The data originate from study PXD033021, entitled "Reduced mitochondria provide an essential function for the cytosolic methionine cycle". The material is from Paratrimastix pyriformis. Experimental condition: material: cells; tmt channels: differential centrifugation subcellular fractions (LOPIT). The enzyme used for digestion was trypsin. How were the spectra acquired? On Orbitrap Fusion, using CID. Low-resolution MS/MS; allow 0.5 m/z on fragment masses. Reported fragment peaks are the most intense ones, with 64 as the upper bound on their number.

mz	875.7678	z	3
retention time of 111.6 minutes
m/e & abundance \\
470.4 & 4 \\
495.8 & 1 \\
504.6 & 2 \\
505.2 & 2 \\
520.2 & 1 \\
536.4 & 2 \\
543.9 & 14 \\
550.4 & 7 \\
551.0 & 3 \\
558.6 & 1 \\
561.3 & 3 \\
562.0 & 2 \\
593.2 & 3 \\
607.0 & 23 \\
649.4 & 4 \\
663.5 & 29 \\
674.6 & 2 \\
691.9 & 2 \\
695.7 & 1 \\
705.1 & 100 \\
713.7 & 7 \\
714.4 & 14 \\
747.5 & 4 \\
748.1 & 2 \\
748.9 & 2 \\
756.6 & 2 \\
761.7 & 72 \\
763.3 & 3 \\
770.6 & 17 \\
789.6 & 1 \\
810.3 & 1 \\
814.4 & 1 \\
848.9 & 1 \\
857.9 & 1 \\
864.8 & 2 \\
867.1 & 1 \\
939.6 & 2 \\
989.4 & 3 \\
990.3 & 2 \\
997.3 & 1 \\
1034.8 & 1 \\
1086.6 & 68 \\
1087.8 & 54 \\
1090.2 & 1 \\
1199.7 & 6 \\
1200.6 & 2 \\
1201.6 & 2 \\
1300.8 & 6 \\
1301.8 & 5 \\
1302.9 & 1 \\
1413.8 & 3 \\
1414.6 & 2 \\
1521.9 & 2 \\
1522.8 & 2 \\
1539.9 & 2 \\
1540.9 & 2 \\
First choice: (tmt)-AAGEDHEC(cam)ILTLPPC(cam)VIEESR
Estimated probability: 99%
Next best: none
Precursor error: +1.5 ppm
Backbone bonds with an ion: 7 of 20
Protein match: Tenascin (PAPYR_951, A0ABQ8UT77)
Species: Paratrimastix pyriformis
Fragment assignments:
y(8)	989.4
y(9)	1086.6
y(9)++	543.9
y(10)	1199.7
y(11)	1300.8
y(12)	1413.8
b(7)++	470.4
b(8)++	550.4
b(9)++	607.0
b(10)++	663.5
b(12)	1539.9
b(12)++	770.6
b(11)-H2O++	705.1
b(12)-H2O++	761.7
y(8) 13C	990.3
y(9) 13C	1087.8
y(10) 13C	1200.6
y(11) 13C	1301.8
y(12) 13C	1414.6
b(12) 13C	1540.9